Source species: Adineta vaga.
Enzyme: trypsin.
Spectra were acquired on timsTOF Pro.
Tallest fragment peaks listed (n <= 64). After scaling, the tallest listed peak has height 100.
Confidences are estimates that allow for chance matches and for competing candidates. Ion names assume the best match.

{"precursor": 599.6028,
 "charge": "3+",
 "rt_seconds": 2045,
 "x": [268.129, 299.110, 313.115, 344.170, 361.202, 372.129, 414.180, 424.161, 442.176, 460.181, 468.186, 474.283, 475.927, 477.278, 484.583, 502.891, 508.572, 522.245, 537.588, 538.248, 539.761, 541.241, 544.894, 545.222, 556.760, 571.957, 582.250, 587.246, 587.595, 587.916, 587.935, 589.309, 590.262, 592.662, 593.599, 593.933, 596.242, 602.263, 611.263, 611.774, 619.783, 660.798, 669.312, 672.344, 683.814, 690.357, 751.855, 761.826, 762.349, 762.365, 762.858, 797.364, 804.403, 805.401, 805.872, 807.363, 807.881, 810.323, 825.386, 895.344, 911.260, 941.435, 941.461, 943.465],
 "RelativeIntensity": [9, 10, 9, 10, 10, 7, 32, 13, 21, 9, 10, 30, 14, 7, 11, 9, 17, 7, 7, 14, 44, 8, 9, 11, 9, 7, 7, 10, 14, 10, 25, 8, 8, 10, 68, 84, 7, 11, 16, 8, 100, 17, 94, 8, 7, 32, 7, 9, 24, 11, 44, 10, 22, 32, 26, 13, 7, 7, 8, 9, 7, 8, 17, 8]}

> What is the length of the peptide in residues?
Peptide length = 14 residues.

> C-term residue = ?
It is arginine (R).

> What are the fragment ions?
619.78 = y9 2+, 669.31 = y10 2+, 593.93 = precursor-NH3 3+, 593.60 = precursor-H2O 3+, 539.76 = y8 2+, 762.86 = y11 2+ 13C, 690.36 = y5, 474.28 = y3, 805.87 = y12 2+, 762.35 = y11 2+, 804.40 = y6, 442.18 = b4-H2O, 508.57 = y11 3+, 941.46 = y7, 660.80 = y10-NH3 2+, 611.26 = y9-NH3 2+, 545.22 = b9-H2O 2+, 468.19 = int(HNTD), 361.20 = y2, 797.36 = y12-NH3 2+, 344.17 = y2-NH3, 460.18 = b4, 541.24 = b5-H2O, 672.34 = y5-H2O, 825.39 = y13-H2O 2+, 589.31 = y4, 596.24 = b10-NH3 2+

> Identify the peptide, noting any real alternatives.
EGSWVC[+57.0215]HHNTDIWR
How sure: 0.99